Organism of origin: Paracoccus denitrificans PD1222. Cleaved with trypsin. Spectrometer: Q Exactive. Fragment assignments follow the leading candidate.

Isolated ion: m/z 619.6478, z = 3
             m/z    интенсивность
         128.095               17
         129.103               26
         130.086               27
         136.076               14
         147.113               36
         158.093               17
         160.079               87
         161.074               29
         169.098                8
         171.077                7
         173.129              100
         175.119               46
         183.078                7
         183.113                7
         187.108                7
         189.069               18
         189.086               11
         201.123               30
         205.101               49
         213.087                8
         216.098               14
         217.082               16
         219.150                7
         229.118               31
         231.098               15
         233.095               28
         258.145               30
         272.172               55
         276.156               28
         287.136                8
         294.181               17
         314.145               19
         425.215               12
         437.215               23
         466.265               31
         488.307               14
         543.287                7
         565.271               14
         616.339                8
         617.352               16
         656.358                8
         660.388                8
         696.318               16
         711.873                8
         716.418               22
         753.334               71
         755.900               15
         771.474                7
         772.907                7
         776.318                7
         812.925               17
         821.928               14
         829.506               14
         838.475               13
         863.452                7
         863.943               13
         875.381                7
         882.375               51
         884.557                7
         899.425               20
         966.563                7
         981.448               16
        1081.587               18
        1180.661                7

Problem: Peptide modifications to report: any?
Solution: No.

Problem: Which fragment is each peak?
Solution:
m/z 147.113: y1 +K
m/z 276.156: y2 +E
m/z 488.307: y4 +LV
m/z 617.352: y5 +E
m/z 716.418: y6 +V
m/z 829.506: y7 +I
m/z 966.563: y8 +H
m/z 1081.587: y9 +D
m/z 1180.661: y10 +V
m/z 656.358: y11++ +M
m/z 755.900: y13++ +AQ
m/z 812.925: y14++ +N
m/z 863.452: y15++ +T
m/z 233.095: b2 +MT
m/z 129.103: y1-H2O
m/z 130.086: y1-NH3
m/z 258.145: y2-H2O
m/z 711.873: y12-NH3++
m/z 205.101: a2
m/z 287.136: int. TNA
m/z 314.145: int. NAQ

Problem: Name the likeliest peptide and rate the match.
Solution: MTNAQMVDHIVELVEK [secure, 99%]
Likely also present: GMETEVEVVEGMQFDR (3+, m/z 619.28): y1 175.119, b2 189.069, y3 437.215, y4 565.271, y5 696.318, y6 753.334, b7 776.318, b8 875.381, y7 882.375, y8 981.448